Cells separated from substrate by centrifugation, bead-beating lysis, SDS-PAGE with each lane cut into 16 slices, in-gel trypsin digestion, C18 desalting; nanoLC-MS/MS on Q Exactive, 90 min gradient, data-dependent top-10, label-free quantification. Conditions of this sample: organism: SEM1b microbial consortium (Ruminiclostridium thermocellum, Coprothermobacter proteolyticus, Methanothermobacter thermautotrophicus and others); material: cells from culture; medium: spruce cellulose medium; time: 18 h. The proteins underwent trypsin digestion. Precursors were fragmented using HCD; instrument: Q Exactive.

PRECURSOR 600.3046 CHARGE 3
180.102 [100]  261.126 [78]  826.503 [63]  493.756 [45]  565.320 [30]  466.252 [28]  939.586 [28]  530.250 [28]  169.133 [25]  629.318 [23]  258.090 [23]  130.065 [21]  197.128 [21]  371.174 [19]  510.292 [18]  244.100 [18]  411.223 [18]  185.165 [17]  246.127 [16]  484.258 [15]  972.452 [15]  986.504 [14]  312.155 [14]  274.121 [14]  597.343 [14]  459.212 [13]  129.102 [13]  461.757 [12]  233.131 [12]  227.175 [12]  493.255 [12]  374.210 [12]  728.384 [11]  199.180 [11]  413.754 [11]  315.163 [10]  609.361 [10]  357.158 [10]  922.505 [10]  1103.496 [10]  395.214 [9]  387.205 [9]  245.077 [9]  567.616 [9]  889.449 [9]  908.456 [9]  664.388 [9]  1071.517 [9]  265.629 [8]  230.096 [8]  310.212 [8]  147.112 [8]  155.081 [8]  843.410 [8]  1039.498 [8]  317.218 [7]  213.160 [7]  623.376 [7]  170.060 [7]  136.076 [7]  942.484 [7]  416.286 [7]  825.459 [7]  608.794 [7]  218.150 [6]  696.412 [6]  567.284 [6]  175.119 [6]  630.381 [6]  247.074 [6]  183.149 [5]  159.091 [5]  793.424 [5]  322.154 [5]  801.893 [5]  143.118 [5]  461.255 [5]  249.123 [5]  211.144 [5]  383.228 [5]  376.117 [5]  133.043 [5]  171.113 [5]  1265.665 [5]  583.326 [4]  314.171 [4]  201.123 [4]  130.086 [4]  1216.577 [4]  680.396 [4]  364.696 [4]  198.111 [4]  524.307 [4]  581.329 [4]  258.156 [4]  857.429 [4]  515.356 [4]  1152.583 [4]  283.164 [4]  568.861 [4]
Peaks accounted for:
m/z 175.119: y1
m/z 322.154: y2
m/z 459.212: y3
m/z 530.250: y4
m/z 265.629: y4(2+)
m/z 629.318: y5
m/z 315.163: y5(2+)
m/z 728.384: y6
m/z 364.696: y6(2+)
m/z 857.429: y7
m/z 972.452: y8
m/z 1103.496: y9
m/z 1216.577: y10
m/z 608.794: y10(2+)
m/z 801.893: y13(2+)
m/z 567.284: y14(3+)
m/z 197.128: b2
m/z 357.158: b3
m/z 583.326: b5
m/z 696.412: b6
m/z 942.484: b8
m/z 1071.517: b9
m/z 258.156: y2-CH4SO
m/z 395.214: y3-CH4SO
m/z 466.252: y4-CH4SO
m/z 283.164: y5-CH4SO(2+)
m/z 664.388: y6-CH4SO
m/z 908.456: y8-CH4SO
m/z 1039.498: y9-CH4SO
m/z 1265.665: y11-CH4SO
m/z 565.320: b5-H2O
m/z 1152.583: b10-H2O
m/z 169.133: a2
m/z 371.174: PC(+57.02)I internal
m/z 376.117: MDE internal
m/z 387.205: C(+57.02)IL internal
m/z 484.258: PC(+57.02)IL internal
m/z 597.343: PC(+57.02)ILL internal
m/z 133.043: imm. C(cam)
m/z 567.616: y14(3+)+i
Likeliest peptide: VPC(+57.02)ILLMDEVVAHM(+15.99)R
Posterior probability: 99%
Chemical formula: C77H131N21O22S3; Mass error: -1.1 ppm; From protein: 2-oxoglutarate synthase subunit KorA (korA, F4LUB7); Taxon: Tepidanaerobacter acetatoxydans; Neutral mass: 1797.892 Da; Residues the ladder does not order: none